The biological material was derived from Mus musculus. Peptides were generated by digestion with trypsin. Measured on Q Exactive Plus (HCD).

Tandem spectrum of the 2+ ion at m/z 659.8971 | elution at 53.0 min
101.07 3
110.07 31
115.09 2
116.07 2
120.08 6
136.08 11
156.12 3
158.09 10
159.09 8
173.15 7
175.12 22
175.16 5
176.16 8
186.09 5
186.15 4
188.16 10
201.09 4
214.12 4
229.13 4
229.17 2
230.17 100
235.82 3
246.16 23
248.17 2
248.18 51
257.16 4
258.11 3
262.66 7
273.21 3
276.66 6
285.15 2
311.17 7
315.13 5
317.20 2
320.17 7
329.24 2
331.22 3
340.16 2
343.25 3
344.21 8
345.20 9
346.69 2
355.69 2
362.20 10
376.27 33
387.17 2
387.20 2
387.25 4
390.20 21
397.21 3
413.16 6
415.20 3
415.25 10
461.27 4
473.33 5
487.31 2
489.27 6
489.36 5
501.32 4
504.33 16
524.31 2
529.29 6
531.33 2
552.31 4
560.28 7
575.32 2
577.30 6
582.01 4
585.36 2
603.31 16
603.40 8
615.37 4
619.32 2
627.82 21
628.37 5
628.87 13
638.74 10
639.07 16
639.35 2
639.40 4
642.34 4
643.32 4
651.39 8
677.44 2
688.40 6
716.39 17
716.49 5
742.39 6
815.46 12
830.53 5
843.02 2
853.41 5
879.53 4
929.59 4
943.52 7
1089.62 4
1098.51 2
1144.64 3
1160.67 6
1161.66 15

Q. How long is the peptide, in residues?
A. Number of residues: 7.

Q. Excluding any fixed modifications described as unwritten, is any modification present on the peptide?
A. Yes, the peptide carries a TMT 6/10/11-plex tag on the N-terminus, carbamidomethylation on C1 and a TMT 6/10/11-plex tag on K7.

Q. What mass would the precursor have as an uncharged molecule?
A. The value is 1317.780 Da, the product of (m/z − 1.00728) and 2.

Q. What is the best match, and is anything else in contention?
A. [TMT6plex]-C[Carbamidomethyl]VNLVQK[TMT6plex], confident, 99%

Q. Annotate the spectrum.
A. 230.17 (whole tag), 376.27 (y1), 390.20 (b1), 716.39 (b4), 504.33 (y2), 603.31 (b3), 815.46 (b5), 362.20 (a1), 651.39 (parent-NH3²⁺), 603.40 (y3), 943.52 (b6), 489.27 (b2), 688.40 (a4), 716.49 (y4), 830.53 (y5), 461.27 (a2), 929.59 (y6), 101.07 (Q immonium), 487.31 (y2-NH3), 575.32 (a3)